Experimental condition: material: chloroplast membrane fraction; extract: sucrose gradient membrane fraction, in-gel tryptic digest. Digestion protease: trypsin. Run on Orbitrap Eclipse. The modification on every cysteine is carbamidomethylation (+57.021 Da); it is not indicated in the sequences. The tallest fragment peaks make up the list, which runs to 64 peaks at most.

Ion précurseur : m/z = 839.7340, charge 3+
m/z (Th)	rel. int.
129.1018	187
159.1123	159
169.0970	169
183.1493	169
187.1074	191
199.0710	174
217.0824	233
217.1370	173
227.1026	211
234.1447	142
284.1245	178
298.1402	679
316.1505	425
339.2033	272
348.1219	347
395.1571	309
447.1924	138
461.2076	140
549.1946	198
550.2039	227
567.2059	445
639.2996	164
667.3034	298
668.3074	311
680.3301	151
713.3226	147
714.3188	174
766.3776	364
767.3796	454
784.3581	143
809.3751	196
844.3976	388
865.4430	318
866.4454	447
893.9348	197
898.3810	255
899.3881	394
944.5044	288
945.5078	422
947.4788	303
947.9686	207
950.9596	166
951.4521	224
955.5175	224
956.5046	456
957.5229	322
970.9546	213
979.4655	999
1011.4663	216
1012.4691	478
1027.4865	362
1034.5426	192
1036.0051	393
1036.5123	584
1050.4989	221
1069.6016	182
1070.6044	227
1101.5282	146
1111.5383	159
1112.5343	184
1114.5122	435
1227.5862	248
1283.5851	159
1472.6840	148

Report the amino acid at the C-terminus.
Lysine, i.e. K.

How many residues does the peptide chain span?
Number of residues: 23.

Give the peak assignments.
979.4655: y18(2+), 298.1402: b3-18, 1036.5123: y19(2+) iso1, 1114.5122: y9, 316.1505: b3, 1036.0051: y19(2+), 844.3976: y15(2+), 1027.4865: y8, 348.1219: int SEM, 1227.5862: y10, 970.9546: y18-17(2+), 893.9348: y16(2+), 809.3751: y6, 187.1074: b2, 129.1018: y1-18, 1112.5343: b21-18(2+), 714.3188: b7-17, 169.0970: b2-18, 950.9596: y17(2+), 159.1123: a2, 680.3301: y5, 1472.6840: y13, 713.3226: b7-18, 1101.5282: y20(2+), 461.2076: int SEML, 447.1924: b4

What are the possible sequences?
VSEMLGNVNTSSALSAFEKM(+15.99)EEK
Confidence: 0.99

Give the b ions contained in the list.
b2, b3 and b4.

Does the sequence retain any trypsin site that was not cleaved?
The enzyme failed to cut after K19, giving a count of 1.

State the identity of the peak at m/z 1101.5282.
m/z 1101.5282 is y20(2+): the last 20 residues (MLGNVNTSSALSAFEKMEEK), charge 2+.